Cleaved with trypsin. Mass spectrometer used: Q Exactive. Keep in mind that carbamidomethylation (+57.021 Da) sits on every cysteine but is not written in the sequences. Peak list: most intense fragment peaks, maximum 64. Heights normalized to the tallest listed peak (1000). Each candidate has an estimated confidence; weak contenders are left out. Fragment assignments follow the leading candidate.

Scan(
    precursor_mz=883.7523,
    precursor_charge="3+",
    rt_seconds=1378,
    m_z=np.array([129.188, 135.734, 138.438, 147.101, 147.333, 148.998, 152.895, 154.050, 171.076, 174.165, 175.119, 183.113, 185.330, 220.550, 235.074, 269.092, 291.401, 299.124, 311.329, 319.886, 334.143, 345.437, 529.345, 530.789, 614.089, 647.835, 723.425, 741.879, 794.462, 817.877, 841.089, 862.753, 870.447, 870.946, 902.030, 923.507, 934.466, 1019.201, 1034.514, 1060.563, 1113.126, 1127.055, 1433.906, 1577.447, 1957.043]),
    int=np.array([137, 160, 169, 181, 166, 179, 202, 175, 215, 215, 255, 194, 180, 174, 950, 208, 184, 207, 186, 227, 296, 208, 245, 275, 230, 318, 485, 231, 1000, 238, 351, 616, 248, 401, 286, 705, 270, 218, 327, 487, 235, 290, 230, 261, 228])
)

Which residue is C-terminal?
R = arginine.

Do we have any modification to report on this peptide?
Yes, namely oxidation on M2 and oxidation on M4.

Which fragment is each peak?
b2-CH4SO 171.076
y1 175.119
b2 235.074
b3 334.143
y5 529.345
y10 2+ 530.789
y12 2+ 647.835
y7 723.425
y14 2+ 741.879
y8 794.462
y16 2+ 870.447
y16 2+ isotope 870.946
y9 923.507
y17 2+ 934.466
y19 2+ 1034.514
y10 1060.563

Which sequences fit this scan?
SM[Oxidation]VM[Oxidation]TEAQKESTAYHEAGHAIIGR
Probability: 99%